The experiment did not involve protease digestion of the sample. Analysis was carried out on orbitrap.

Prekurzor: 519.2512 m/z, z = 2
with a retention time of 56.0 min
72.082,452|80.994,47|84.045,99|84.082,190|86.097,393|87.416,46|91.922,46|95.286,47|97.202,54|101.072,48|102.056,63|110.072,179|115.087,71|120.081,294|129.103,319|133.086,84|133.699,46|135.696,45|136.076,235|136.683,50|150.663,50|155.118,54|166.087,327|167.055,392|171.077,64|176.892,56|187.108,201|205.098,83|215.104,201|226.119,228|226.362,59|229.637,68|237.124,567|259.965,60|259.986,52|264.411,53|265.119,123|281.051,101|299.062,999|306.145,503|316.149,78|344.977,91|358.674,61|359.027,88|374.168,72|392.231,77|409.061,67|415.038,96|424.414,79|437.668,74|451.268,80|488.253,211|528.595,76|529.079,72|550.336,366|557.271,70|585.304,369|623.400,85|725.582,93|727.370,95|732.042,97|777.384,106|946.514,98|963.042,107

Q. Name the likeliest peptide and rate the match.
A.
* TYTSPPPQF [95%]

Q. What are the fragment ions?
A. a2 237.124, y5 585.304, y1 166.087, immonium F 120.081, immonium Y 136.076, y4 488.253, b2 265.119, immonium Q-NH3 84.045, y3-NH3 374.168, immonium Q 101.072

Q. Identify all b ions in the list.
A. b2.